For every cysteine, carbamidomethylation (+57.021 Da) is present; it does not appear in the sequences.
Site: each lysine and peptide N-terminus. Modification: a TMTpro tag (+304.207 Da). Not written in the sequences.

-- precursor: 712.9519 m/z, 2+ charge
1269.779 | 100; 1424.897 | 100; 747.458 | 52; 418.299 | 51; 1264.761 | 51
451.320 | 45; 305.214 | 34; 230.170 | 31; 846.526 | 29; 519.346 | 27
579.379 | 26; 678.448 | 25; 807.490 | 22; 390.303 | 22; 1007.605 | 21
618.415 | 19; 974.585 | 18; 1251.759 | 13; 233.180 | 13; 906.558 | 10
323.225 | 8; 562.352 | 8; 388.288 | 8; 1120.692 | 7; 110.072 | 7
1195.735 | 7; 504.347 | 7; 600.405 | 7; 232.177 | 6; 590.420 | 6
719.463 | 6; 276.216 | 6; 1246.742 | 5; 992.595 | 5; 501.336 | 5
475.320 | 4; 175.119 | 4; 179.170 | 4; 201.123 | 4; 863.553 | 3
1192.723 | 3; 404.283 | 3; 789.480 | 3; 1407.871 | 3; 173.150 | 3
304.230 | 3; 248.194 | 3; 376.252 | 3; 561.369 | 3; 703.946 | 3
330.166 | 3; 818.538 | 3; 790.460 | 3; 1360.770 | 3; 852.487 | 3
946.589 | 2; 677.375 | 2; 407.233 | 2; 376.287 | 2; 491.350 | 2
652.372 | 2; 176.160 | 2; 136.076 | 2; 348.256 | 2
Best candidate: LTVEVQK
P(correct): 0.99
Other candidates: none in contention
Modified residues: only the fixed ones
Molecular formula: C52[13C]14H115N11[15N]4O18
Theoretical neutral mass: 1423.8896 Da
Cleavages seen: 6 of 6
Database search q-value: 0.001
Identified fragments: int(TV) = 201.12 | cleaved tag = 305.21 | int(TVE) = 330.17 | a1 = 390.30 | b1 = 418.30 | y1 = 451.32 | a2 = 491.35 | b2-H2O = 501.34 | b2 = 519.35 | y2-H2O = 561.37 | y2-NH3 = 562.35 | y2 = 579.38 | a3 = 590.42 | b3-H2O = 600.41 | b3 = 618.42 | y3 = 678.45 | prec-H2O++ = 703.95 | a4 = 719.46 | b4 = 747.46 | y4-H2O = 789.48 | y4-NH3 = 790.46 | y4 = 807.49 | a5 = 818.54 | b5 = 846.53 | y5 = 906.56 | a6 = 946.59 | b6 = 974.59 | y6 = 1007.61 | prec = 1424.90

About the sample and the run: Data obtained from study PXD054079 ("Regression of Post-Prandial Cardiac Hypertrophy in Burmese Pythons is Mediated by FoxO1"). In terms of species, the sample is from Python bivittatus. Conditions of this sample: material: heart ventricle tissue; mixed: pooled feeding timepoints (TMT multiplex). Proteins were proteolysed with trypsin. Instrument = Q Exactive HF-X. Processing: isotope clusters collapsed and converted to charge 1; other peaks left as measured.